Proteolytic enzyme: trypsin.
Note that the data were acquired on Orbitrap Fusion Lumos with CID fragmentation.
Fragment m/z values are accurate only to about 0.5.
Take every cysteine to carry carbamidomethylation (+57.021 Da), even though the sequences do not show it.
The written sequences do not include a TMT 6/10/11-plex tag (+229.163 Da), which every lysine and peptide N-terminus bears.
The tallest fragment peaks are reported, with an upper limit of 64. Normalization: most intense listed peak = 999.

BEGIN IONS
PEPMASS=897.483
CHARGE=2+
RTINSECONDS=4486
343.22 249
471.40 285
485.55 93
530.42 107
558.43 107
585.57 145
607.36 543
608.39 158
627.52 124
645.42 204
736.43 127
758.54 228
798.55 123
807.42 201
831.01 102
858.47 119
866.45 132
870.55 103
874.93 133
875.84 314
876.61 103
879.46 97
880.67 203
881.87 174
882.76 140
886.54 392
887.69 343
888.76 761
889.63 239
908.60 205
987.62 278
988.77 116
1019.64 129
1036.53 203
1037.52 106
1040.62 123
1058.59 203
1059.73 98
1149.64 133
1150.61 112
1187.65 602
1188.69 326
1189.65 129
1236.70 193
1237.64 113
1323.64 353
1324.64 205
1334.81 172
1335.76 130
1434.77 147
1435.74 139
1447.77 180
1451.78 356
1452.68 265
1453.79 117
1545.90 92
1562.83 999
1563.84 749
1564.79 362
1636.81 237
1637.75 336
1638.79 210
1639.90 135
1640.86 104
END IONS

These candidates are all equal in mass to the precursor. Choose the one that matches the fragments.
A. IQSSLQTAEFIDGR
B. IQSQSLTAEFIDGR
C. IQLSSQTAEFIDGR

Option A: IQSSLQTAEFIDGR. Matched b and y ion counts: 21 for A, 17 for B and 17 for C.

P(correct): 0.99
Peak labels: b(1) at 343.22 | b(2) at 471.40 | a(3) at 530.42 | b(3) at 558.43 | y(5) at 607.36 | y(5) 13C at 608.39 | b(4) at 645.42 | y(6) at 736.43 | b(5) at 758.54 | y(7) at 807.42 | a(6) at 858.47 | b(6) at 886.54 | precursor-H2O(2+) at 888.76 | y(8) at 908.60 | b(7) at 987.62 | b(7) 13C at 988.77 | y(9) at 1036.53 | y(9) 13C at 1037.52 | b(8)-H2O at 1040.62 | b(8) at 1058.59 | b(8) 13C at 1059.73 | y(10) at 1149.64 | y(10) 13C at 1150.61 | b(9) at 1187.65 | b(9) 13C at 1188.69 | y(11) at 1236.70 | y(11) 13C at 1237.64 | y(12) at 1323.64 | y(12) 13C at 1324.64 | b(10) at 1334.81 | b(10) 13C at 1335.76 | y(13)-NH3 at 1434.77 | y(13)-NH3 13C at 1435.74 | b(11) at 1447.77 | y(13) at 1451.78 | y(13) 13C at 1452.68 | b(12)-NH3 at 1545.90 | b(12) at 1562.83 | b(12) 13C at 1563.84